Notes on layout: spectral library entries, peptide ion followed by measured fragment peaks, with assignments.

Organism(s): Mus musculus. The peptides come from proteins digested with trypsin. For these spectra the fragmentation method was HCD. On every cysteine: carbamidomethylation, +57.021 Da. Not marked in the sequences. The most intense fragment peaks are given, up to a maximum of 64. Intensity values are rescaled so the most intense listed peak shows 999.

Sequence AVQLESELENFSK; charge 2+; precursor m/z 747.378
101.071 826 immonium Q
102.055 237 immonium E
110.072 180
120.081 458 immonium F
129.066 61
129.103 371 y1-H2O
130.087 128 y1-NH3
136.076 183
143.118 999 a2
147.113 259 y1
159.092 53
165.267 49
169.134 62
171.113 668 b2
196.145 117
197.129 339
199.072 148 int(ES-H2O)
199.108 58
199.181 56
211.108 54
214.155 353 int(QL-CO)
215.139 73 int(LE-CO)
216.135 82 y2-H2O
217.082 129 int(ES)
224.139 82
225.124 220 int(LE-H2O)
226.082 60 int(EN-H2O)
228.135 130 int(VQ)
234.124 58 int(NF-CO)
234.145 398 y2
242.150 171 int(QL)
243.134 192 int(LE)
244.093 75 int(EN)
249.160 33
256.130 56
258.145 33
262.119 86 int(NF)
299.171 788 b3
312.156 59 int(LES-H2O)
328.114 83 int(ESE-H2O)
330.166 95 int(LES)
346.124 76 int(ESE)
353.182 60 int(QLE-H2O)
354.166 102
357.177 77 int(LEN)
371.193 112 int(QLE)
381.213 322 y3
412.256 83 b4
423.187 97
441.197 124
459.209 59 int(LESE)
478.230 90 y4-NH3
495.256 346 y4
504.244 55 int(LENF)
552.230 71
624.299 185 y5
653.321 122 y11-H2O++
737.384 271 y6
866.425 95 y7
925.420 34
953.458 326 y8
1064.489 69 y9-H2O
1082.503 231 y9
1195.587 151 y10
Est. probability: 99%